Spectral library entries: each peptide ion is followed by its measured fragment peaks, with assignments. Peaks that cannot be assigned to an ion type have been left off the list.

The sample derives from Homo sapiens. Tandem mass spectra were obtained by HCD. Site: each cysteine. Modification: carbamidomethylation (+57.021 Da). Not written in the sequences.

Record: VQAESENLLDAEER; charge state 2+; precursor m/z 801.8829
101.071|5 "immonium Q"
102.055|4 "immonium E"
173.092|3 "AE-CO internal"
175.119|15 "y1"
199.071|4 "ES-H2O internal"
200.103|8 "QA internal"
200.139|7 "a2"
201.087|5 "AE internal"
201.123|3 "LD-CO internal"
211.107|34 "b2-NH3"
217.082|4 "ES internal"
228.134|100 "b2"
229.119|4 "LD internal"
282.144|3 "b3-NH3"
299.171|33 "b3"
304.161|15 "y2"
329.145|6 "QAE internal"
400.217|3 "a4"
428.214|9 "b4"
433.203|9 "y3"
497.234|3 "b5-H2O"
504.240|29 "y4"
619.267|29 "y5"
644.287|3 "b6"
732.351|32 "y6"
743.343|9 "y13-H2O++"
845.434|14 "y7"
854.392|3 "b8-NH3"
871.413|3 "b8"
959.477|19 "y8"
1088.520|12 "y9"
1175.552|36 "y10"
1304.594|19 "y11"
1375.630|54 "y12"
Match confidence: 0.99

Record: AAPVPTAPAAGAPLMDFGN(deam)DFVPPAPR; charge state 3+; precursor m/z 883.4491
104.053|12 "immonium M"
115.087|11 "a2"
120.081|100 "immonium F"
169.096|9 "AP internal"
169.133|51 "PV-CO internal"
175.119|11 "y1"
183.149|21 "PL-CO internal"
197.128|25 "PV internal"
211.144|19 "PL internal"
235.107|9 "DF-CO internal"
240.134|70 "b3"
252.134|12 "PTA-H2O internal"
263.102|10 "DF internal"
266.150|16 "PPA internal"
269.160|84 "y5++"
270.144|11 "PTA internal"
272.171|48 "y2"
288.082|13 "GN(deam)D internal"
311.207|31 "a4"
339.202|43 "b4"
368.193|18 "PAAGA internal"
435.150|22 "DFGN(deam) internal"
440.261|45 "y4"
457.210|49 "PLMD internal"
466.264|9 "PVPTA internal"
509.271|14 "PTAPAA internal"
520.286|14 "y5-NH3"
590.329|12 "b7-H2O"
608.339|49 "b7"
636.381|36 "y6"
783.449|36 "y7"
847.468|18 "b10"
898.479|15 "y8"
904.485|12 "b11"
975.523|58 "b12"
1013.502|26 "y9"
1070.523|56 "y10"
1185.658|13 "b14"
1217.594|16 "y11"
1332.618|17 "y12"
1431.732|10 "b16"
Match confidence: 0.90